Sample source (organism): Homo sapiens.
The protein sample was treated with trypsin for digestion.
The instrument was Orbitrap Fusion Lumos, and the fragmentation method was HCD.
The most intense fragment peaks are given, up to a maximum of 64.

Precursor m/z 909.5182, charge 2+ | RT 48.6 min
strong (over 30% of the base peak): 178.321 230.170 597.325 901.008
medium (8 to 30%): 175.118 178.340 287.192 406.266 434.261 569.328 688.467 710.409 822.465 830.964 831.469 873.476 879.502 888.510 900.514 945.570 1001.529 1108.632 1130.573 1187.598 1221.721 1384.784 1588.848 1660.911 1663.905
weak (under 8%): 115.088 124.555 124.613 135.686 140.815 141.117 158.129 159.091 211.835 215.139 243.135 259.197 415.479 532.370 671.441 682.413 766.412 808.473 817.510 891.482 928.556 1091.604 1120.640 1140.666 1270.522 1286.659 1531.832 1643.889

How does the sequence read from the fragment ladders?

Converting the precursor at m/z 909.5182 (2+) to neutral mass gives 1817.022 Da.

y series, read from the C-terminus, beginning at water plus a proton (19.018):
y1 175.118: +156.100 = R
y(n) 688.467: +513.349 = possibly K(+229.16) + R (order not shown)
y(n) 817.510: +129.043 = E
y(n) 945.570: +128.060 = Q
y(n) 1108.632: +163.062 = Y
y(n) 1221.721: +113.089 = L/I
y(n) 1384.784: +163.063 = Y
Intact peptide (MH+) less the final y ion: 433.25 = possibly F + G, after taking off the terminal +229.16 (order not shown)

The b ions, taken from the N-terminus, build up from a proton (1.007):
b1 287.192: +286.185 = G with the terminal +229.16
b2 434.261: +147.069 = F
b3 597.325: +163.064 = Y
b4 710.409: +113.084 = L/I
b5 873.476: +163.067 = Y
b6 1001.529: +128.053 = Q
b7 1130.573: +129.044 = E
b8 1187.598: +57.025 = G
b9 1286.659: +99.061 = V
How far from the last b ion to MH+ minus water? 513.36 = possibly K(+229.16) + R (order not shown)

b 1286.659 plus y 175.118 differs from the neutral mass plus two protons by 357.26 = K(+229.16)

The peptide [+229.1629]-GFYIYQEGVK[+229.1629]R is the match, with a theoretical mass of 1817.024 Da. These steps cannot tell L from I.

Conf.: 99%
Marked peaks: 175.12 [y1] | 230.17 [cleaved tag] | 259.20 [a1] | 287.19 [b1] | 406.27 [a2] | 434.26 [b2] | 569.33 [a3] | 597.33 [b3] | 671.44 [y4-NH3] | 682.41 [a4] | 688.47 [y4] | 710.41 [b4] | 817.51 [y5] | 822.47 [b10^2] | 873.48 [b5] | 900.51 [precursor-H2O^2] | 901.01 [precursor-NH3^2] | 945.57 [y6] | 1001.53 [b6] | 1091.60 [y7-NH3] | 1108.63 [y7] | 1130.57 [b7] | 1187.60 [b8] | 1221.72 [y8] | 1286.66 [b9] | 1384.78 [y9]